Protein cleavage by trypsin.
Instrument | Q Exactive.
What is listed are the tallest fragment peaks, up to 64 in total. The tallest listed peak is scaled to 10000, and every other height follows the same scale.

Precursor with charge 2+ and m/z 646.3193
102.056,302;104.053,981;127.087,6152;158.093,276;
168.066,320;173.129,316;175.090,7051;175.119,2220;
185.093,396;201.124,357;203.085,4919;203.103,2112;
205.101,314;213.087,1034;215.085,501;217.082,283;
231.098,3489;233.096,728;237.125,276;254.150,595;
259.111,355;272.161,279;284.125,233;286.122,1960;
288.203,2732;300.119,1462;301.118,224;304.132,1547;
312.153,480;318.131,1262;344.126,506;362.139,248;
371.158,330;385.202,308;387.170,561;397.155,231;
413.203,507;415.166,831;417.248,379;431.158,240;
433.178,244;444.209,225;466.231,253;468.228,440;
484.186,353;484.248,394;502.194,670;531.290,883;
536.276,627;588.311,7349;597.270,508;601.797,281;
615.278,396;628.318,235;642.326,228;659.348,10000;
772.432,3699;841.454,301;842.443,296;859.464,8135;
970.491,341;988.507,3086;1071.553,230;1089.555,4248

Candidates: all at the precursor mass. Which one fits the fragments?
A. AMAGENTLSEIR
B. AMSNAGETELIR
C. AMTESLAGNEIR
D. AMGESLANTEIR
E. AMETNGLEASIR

Answer: C

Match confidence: 0.99
Fragment ions: 102.056 [imm(E)]; 104.053 [imm(M)]; 158.093 [y1-NH3]; 173.129 [int. SL-CO]; 175.090 [a2]; 175.119 [y1]; 201.124 [int. SL]; 203.085 [b2]; 203.103 [int. TE-CO]; 205.101 [int. MT-CO]; 213.087 [int. TE-H2O]; 215.085 [int. MT-H2O]; 217.082 [int. ES]; 231.098 [int. TE]; 233.096 [int. MT]; 254.150 [int. SLA-H2O]; 272.161 [int. SLA]; 286.122 [b3-H2O]; 288.203 [y2]; 300.119 [int. TES-H2O]; 304.132 [b3]; 318.131 [int. TES]; 344.126 [int. MTE-H2O]; 362.139 [int. MTE]; 415.166 [b4-H2O]; 417.248 [y3]; 433.178 [b4]; 502.194 [b5-H2O]; 531.290 [y4]; 536.276 [y10-H2O 2+]; 588.311 [y5]; 601.797 [y11-H2O 2+]; 615.278 [b6-H2O]; 642.326 [y6-NH3]; 659.348 [y6]; 772.432 [y7]; 841.454 [y8-H2O]; 842.443 [y8-NH3]; 859.464 [y8]; 970.491 [y9-H2O]; 988.507 [y9]; 1071.553 [y10-H2O]; 1089.555 [y10]